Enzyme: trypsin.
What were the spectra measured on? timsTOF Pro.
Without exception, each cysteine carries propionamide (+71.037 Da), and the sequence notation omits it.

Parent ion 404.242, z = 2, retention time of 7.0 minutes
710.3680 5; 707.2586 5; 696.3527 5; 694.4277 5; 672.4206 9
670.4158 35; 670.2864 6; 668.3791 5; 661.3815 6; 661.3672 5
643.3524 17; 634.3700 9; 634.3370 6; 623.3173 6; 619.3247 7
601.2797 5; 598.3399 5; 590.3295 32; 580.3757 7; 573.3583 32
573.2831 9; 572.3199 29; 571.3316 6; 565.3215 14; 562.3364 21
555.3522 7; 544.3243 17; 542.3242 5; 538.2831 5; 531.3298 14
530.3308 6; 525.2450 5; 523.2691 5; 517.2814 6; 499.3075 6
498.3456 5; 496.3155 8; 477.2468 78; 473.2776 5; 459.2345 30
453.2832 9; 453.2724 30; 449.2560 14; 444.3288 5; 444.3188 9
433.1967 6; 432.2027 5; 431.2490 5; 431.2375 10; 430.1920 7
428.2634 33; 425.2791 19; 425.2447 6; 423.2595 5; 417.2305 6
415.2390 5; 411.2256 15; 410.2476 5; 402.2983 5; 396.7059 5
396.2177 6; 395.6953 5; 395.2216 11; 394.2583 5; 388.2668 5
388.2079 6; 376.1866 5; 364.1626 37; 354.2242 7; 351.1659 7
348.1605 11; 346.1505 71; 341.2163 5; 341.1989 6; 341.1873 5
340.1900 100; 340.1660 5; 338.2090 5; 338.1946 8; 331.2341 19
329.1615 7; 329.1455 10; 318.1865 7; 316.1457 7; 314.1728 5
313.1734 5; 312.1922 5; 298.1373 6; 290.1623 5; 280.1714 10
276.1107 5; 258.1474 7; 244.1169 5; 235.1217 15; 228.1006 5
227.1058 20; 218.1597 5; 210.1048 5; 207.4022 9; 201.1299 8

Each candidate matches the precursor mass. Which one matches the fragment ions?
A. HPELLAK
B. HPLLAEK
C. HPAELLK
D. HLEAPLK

Choice A, HPELLAK. b and y ions matched: 9 for A, 4 for B, 4 for C and 2 for D.

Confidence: firm
Matched peaks: b2 at 235.1217 | y3 at 331.2341 | int(PEL) at 340.1900 | b3-18 at 346.1505 | b3 at 364.1626 | y4 at 444.3188 | int(PELL) at 453.2724 | b4-18 at 459.2345 | b4 at 477.2468 | y5-18 at 555.3522 | a5 at 562.3364 | b5-18 at 572.3199 | y5 at 573.3583 | b5 at 590.3295 | b6-18 at 643.3524 | b6 at 661.3672 | y6 at 670.4158